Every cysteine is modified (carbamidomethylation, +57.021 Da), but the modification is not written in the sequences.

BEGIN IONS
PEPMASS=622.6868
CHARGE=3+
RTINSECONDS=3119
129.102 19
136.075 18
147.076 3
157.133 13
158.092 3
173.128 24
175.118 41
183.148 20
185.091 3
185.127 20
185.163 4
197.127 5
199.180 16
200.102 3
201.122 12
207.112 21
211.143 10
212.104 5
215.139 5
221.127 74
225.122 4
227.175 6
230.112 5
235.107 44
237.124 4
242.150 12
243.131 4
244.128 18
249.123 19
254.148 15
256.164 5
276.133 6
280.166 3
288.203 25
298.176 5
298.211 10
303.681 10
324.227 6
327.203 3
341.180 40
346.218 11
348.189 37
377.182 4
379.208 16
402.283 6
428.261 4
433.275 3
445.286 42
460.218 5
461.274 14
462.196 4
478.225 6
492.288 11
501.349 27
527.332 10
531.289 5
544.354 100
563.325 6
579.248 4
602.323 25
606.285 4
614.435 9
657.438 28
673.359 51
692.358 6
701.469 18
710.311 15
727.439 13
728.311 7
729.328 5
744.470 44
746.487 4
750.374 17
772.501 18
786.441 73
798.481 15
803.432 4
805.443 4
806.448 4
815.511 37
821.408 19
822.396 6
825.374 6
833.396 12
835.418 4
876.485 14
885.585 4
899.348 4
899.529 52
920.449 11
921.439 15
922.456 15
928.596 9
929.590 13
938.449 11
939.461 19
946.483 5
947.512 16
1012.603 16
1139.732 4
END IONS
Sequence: TFQTYSPLLASIVVK[Carbamyl]R, probability 90%
Chemical formula: C86H140N22O24 | Calculated mass: 1865.0411 Da | Mass error: -1.3 ppm | Matched intensity: 37% | Bonds covered: 13 of 15 | Residues the ladder does not order: T1-F2, Y5-S6
Peaks accounted for: 175.118: y1; 346.218: y2; 445.286: y3; 544.354: y4; 657.438: y5; 744.470: y6; 815.511: y7; 928.596: y8; 249.123: b2; 377.182: b3; 478.225: b4; 728.311: b6; 825.374: b7; 938.449: b8; 158.092: y1-NH3; 428.261: y3-NH3; 527.332: y4-NH3; 727.439: y6-NH3; 798.481: y7-NH3; 460.218: b4-H2O; 710.311: b6-H2O; 920.449: b8-H2O; 921.439: b8-NH3; 221.127: a2; 280.166: internal SPL-H2O; 298.176: internal SPL; 298.211: internal LLA; 324.227: internal PLL; 136.075: imm. Y

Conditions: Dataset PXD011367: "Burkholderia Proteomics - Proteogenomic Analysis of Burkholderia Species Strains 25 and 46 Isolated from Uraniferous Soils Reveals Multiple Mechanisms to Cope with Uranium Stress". Sample origin: Burkholderia sp. H5.7(2011). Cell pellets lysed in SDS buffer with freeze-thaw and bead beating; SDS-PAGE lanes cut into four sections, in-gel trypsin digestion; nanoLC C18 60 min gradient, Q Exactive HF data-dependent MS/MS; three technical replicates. Recorded for this sample: strain: SRS-46; genome: SAMN08567954; material: cells; treatment: untreated (no uranium); dose: 0 µM uranium; time: 1 day; medium: 4 M medium with 0.04% yeast extract. Protease for the digest: trypsin.